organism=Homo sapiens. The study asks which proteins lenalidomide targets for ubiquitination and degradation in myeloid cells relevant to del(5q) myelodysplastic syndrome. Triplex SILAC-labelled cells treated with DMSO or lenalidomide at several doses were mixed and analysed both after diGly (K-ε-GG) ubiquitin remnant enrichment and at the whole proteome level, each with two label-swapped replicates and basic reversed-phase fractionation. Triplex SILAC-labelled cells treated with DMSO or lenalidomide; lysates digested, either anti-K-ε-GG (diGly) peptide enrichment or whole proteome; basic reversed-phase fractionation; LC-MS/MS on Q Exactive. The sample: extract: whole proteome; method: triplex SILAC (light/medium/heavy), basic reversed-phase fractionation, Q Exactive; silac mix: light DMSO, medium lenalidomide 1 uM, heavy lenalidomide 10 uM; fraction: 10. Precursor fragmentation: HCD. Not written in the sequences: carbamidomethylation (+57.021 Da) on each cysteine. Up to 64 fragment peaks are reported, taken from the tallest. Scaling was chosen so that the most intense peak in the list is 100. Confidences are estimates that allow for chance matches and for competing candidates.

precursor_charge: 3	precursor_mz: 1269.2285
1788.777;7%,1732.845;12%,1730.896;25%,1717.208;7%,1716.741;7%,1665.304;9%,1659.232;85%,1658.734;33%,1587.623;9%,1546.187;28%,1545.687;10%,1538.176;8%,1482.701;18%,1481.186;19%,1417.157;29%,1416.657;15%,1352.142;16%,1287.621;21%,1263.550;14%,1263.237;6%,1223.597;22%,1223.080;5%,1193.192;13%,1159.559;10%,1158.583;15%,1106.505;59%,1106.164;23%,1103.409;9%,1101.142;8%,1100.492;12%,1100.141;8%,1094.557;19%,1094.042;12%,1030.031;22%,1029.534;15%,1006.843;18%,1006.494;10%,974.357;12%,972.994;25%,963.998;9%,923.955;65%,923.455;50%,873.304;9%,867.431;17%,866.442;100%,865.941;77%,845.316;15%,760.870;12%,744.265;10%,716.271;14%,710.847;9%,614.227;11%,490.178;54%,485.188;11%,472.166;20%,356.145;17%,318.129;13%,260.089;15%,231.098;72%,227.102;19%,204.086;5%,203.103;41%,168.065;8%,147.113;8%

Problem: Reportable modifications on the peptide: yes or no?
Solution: Nope.

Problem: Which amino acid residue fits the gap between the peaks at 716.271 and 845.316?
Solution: The two peaks differ by 129.045; this matches glutamate (E), residue mass 129.043.

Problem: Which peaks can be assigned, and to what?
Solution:
* 147.11 = y1
* 203.10 = a2
* 227.10 = int(PE)
* 231.10 = b2
* 260.09 = int(SGD)
* 318.13 = b3
* 356.15 = int(PEE)
* 472.17 = b5-H2O
* 485.19 = int(PEEE)
* 490.18 = b5
* 614.23 = int(PEEEE)
* 716.27 = b7
* 760.87 = y12++
* 845.32 = b8
* 865.94 = y14++
* 866.44 = y14++ isotope
* 923.46 = y15++
* 923.96 = y15++ isotope
* 964.00 = y16-H2O++
* 972.99 = y16++
* 974.36 = b9
* 1029.53 = y17++
* 1030.03 = y17++ isotope
* 1094.04 = y18++
* 1103.41 = b10
* 1158.58 = y19++
* 1223.08 = y20++
* 1263.24 = prec-H2O+++
* 1263.55 = prec-NH3+++
* 1287.62 = y21++
* 1352.14 = y22++
* 1416.66 = y23++
* 1417.16 = y23++ isotope
* 1481.19 = y24++
* 1545.69 = y25++
* 1546.19 = y25++ isotope
* 1658.73 = y27++
* 1659.23 = y27++ isotope
* 1730.90 = y14

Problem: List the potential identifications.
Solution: TESGDPEEEEEEEEELVDPLTTVREQCEQLEK 99%

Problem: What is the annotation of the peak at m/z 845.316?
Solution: The peak at m/z 845.316 is assigned to b8, which represents the first 8 residues (TESGDPEE), charge 1+.

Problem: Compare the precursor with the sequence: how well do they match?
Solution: Calc. m/z 1269.2250, error +2.8 ppm.

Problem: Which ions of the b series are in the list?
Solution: b2, b3, b5, b7, b8, b9 and b10.